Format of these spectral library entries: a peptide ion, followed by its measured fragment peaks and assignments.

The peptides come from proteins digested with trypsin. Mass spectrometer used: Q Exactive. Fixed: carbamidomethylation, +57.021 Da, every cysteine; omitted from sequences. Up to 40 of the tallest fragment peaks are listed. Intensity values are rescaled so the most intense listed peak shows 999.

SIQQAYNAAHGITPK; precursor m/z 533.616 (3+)
110.070/125 (immonium H),
120.081/417,
128.108/77,
129.066/87,
129.103/495 (y1-18),
130.087/106 (y1-17),
136.076/414 (immonium Y),
147.113/188 (y1),
173.129/999 (a2),
175.119/80,
177.103/234,
201.124/146 (b2),
205.097/132,
207.113/118,
226.155/103 (y2-18),
239.114/87,
240.098/209,
244.166/385 (y2),
272.173/113,
311.136/146,
345.214/142 (y3),
391.209/73,
515.319/181 (y5),
626.280/68,
652.379/313 (y6),
659.284/87,
723.416/174 (y7),
729.331/95,
762.423/91,
794.453/223 (y8),
819.368/78,
838.442/124,
861.383/99,
908.489/500 (y9),
923.412/114,
1066.552/959,
1071.560/279 (y10),
1142.598/264 (y11),
1252.643/79 (y12-18),
1380.687/265
Confidence: very strong, 99%

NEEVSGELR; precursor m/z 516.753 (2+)
102.055/429 (immonium E),
106.482/105,
107.183/95,
112.197/237,
129.102/235,
157.061/154,
159.077/167,
175.118/262 (y1),
199.071/166,
199.180/117,
216.097/291 (a2),
226.081/196 (b2-18),
244.092/391 (b2),
288.203/200 (y2),
373.136/138 (b3),
448.790/130,
561.298/999 (y5),
660.368/667 (y6),
789.402/724 (y7),
1009.364/156
Confidence: very strong, 99%

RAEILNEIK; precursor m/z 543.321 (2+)
84.045/35 (immonium E-18),
84.081/137 (immonium K-17),
86.097/363 (immonium L/I),
102.056/118 (immonium E),
110.072/38,
129.103/195 (y1-18),
130.087/169 (y1-17),
136.076/46,
147.113/228 (y1),
161.092/34,
173.104/41,
175.119/24,
189.087/18,
226.082/21 (NE-18 internal),
228.098/17,
228.135/17 (LN internal),
244.093/37 (NE internal),
260.197/136 (y2),
357.190/41 (b3),
371.229/23 (y3-18),
423.236/17,
470.273/161 (b4),
555.362/42 (a5),
583.270/68,
583.357/232 (b5),
636.319/40,
669.405/20 (a6),
680.374/56 (b6-17),
697.400/408 (b6),
739.356/63,
781.420/49,
792.406/32,
798.447/470 (a7),
809.416/98 (b7-17),
826.443/999 (b7),
897.423/81,
911.533/122 (a8),
939.525/128 (b8),
1068.612/54,
1085.631/432 (p)
Confidence: very strong, 99%